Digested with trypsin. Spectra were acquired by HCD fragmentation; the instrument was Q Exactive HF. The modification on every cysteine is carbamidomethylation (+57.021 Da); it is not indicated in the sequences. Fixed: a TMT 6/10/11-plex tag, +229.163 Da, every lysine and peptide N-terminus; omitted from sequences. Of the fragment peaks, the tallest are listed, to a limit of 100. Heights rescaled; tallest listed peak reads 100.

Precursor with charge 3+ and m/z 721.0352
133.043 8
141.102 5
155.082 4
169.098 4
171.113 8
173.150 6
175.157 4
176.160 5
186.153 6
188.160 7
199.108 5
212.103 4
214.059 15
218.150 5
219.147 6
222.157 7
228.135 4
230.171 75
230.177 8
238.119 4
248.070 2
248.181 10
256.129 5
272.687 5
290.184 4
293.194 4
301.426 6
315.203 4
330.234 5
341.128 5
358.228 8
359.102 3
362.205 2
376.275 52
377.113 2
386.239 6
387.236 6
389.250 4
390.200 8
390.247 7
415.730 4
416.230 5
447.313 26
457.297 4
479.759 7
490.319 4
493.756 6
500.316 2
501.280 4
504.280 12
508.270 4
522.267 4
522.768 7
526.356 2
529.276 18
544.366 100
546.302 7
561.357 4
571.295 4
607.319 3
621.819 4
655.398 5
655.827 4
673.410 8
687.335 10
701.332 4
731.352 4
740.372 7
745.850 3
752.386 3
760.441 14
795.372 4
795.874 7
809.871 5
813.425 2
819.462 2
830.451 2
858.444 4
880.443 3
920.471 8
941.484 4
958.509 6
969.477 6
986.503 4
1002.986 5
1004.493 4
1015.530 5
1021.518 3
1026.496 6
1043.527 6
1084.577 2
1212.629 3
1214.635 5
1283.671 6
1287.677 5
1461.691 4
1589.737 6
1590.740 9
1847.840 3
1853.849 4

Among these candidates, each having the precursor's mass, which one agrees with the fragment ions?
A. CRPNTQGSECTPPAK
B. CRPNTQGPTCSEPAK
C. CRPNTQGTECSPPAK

CRPNTQGPTCSEPAK, candidate B. The counts of b and y ions that match are 11 for A, 16 for B and 11 for C.

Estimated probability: 0.99
Fragment ions: 544.37 (y3), 230.17 (tag ion), 376.28 (y1), 447.31 (y2), 529.28 (b2-NH3), 760.44 (y5), 673.41 (y4), 133.04 (Imm-C(cam)), 171.11 (PT-CO internal), 390.20 (b1), 920.47 (y6), 740.37 (b4-NH3), 546.30 (b2), 969.48 (b6-NH3), 493.76 (b6²⁺), 1026.50 (b7-NH3), 1043.53 (b7), 958.51 (a6), 1015.53 (a7), 272.69 (y3²⁺), 655.40 (y4-H2O), 141.10 (PA-CO internal), 199.11 (PT internal), 256.13 (GPT internal), 155.08 (GP internal), 986.50 (b6), 858.44 (b5), 522.27 (b7²⁺), 169.10 (PA internal), 1004.49 (y7-NH3), 701.33 (b10²⁺), 238.12 (GPT-H2O internal), 212.10 (PN internal), 359.10 (CSE-H2O internal), 1021.52 (y7), 526.36 (y3-H2O), 830.45 (a5), 248.07 (CS internal), 377.11 (CSE internal), 362.21 (a1)